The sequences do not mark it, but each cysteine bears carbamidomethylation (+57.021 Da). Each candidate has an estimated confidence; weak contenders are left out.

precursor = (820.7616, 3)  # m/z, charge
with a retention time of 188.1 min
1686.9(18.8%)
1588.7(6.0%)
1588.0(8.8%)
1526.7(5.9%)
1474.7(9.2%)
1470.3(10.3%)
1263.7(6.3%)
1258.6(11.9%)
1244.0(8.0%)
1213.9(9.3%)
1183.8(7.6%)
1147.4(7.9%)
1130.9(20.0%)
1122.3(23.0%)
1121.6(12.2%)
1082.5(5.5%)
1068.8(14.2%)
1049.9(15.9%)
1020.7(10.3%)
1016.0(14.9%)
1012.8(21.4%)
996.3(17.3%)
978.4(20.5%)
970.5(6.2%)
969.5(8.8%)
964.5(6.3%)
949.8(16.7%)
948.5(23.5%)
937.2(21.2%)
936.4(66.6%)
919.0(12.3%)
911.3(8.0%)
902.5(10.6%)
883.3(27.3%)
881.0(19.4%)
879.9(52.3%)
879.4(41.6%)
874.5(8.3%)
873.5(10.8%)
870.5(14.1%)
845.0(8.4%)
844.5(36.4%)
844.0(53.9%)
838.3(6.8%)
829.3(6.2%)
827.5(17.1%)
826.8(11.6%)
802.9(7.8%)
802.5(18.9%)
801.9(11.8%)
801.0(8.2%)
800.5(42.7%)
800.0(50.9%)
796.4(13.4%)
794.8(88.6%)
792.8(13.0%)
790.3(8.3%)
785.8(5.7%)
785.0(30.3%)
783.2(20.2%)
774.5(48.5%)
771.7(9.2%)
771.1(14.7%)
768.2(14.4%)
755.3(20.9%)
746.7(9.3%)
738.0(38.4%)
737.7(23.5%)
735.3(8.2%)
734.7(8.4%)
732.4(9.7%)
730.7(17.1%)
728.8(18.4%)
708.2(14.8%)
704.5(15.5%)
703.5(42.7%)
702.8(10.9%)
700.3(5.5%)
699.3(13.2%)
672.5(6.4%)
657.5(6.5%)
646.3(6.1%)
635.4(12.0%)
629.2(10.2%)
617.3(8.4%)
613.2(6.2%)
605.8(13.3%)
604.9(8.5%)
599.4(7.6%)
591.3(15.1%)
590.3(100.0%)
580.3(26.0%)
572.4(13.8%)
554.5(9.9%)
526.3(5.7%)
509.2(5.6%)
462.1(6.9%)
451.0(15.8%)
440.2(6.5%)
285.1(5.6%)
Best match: AFPETAATGGIIESELVAIPAM[+15.9949]QK
Confidence: 90%
PTMs: oxidation on M22; Calculated monoisotopic mass: 2459.2618 Da; Error: +0.5 ppm; Intensity explained: 38%; Residues whose order the peaks leave open: A1-F2, P3-A6, A7-E13, S14-E15, P20-K24
Ion assignments:
572.4	y5-H2O
590.3	y5
591.3	y5 iso1
599.4	b6-H2O
617.3	b6
657.5	y12-H2O^2+
703.5	y6
704.5	y6 iso1
738.0	b15^2+
774.5	y7
794.8	b16^2+
844.0	b17^2+
870.5	b18-H2O^2+
873.5	y8
879.9	b18^2+
936.4	b19^2+
969.5	y9-NH3
970.5	y9-NH3 iso1
1121.6	y22^2+
1258.6	b13
1474.7	b15
1588.0	b16
1686.9	b17

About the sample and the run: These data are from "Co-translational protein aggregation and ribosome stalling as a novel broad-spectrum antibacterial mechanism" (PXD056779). Taxonomy: Escherichia coli. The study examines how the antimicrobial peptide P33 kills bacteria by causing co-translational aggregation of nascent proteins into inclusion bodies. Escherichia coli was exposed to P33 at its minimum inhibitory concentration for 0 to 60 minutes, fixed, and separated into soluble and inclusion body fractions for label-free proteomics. Sample details: material: cells. The enzyme used for digestion was trypsin. The measurements were made on LTQ Orbitrap Elite. Expect fragment mass errors of up to 0.5 m/z.